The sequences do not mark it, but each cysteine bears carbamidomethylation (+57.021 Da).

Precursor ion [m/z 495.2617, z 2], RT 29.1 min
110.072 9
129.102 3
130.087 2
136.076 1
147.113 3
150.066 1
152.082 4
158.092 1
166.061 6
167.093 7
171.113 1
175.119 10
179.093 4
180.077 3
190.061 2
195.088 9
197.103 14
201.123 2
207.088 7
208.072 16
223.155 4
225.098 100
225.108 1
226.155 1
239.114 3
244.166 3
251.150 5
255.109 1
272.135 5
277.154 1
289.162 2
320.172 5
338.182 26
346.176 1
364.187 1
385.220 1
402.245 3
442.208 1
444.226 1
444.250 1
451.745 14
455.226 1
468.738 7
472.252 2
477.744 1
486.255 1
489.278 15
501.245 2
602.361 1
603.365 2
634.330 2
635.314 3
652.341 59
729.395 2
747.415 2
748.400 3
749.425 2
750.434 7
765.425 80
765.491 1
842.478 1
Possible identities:
  SHLYSLNR (99%)
Mods: none
Formula: C43H68N14O13
Mass error: -0.2 ppm
Intensity explained: 79%
Observed mass: 988.509 Da
Order taken from the database: none
Interpreted peaks:
110.072 9 immonium H
129.102 3 n/a
130.087 2 n/a
136.076 1 immonium Y
147.113 3 n/a
150.066 1 n/a
152.082 4 n/a
158.092 1 y1-NH3+
166.061 6 n/a
167.093 7 n/a
171.113 1 n/a
175.119 10 y1+
179.093 4 n/a
180.077 3 n/a
190.061 2 n/a
195.088 9 n/a
197.103 14 a2+
201.123 2 internal SL
207.088 7 b2-H2O+
208.072 16 n/a
223.155 4 internal HL-CO
225.098 100 b2+
225.108 1 n/a
226.155 1 n/a
239.114 3 n/a
244.166 3 n/a
251.150 5 internal HL
255.109 1 n/a
272.135 5 y2-NH3+
277.154 1 internal LY
289.162 2 y2+
320.172 5 b3-H2O+
338.182 26 b3+
346.176 1 internal LYS-H2O
364.187 1 internal LYS
385.220 1 y3-NH3+
402.245 3 y3+
442.208 1 n/a
444.226 1 n/a
444.250 1 n/a
451.745 14 y7++
455.226 1 n/a
468.738 7 n/a
472.252 2 y4-NH3+
477.744 1 n/a
486.255 1 p-H2O++
489.278 15 y4+
501.245 2 b4+
602.361 1 n/a
603.365 2 n/a
634.330 2 y5-H2O+
635.314 3 y5-NH3+
652.341 59 y5+
729.395 2 n/a
747.415 2 y6-H2O+
748.400 3 y6-NH3+
749.425 2 n/a
750.434 7 n/a
765.425 80 y6+
765.491 1 n/a
842.478 1 n/a

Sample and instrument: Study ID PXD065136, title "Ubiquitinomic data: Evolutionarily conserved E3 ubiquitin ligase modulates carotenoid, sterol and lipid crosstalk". Derived from Phaffia rhodozyma. Sample details: strain: CBS 6938; genotype: wild type; material: cells; time: 12 h culture; extract: K-ε-GG ubiquitin remnant peptide enrichment. Enzymatic digestion was performed using trypsin. MS2 spectra: HCD, acquired on Q Exactive HF-X.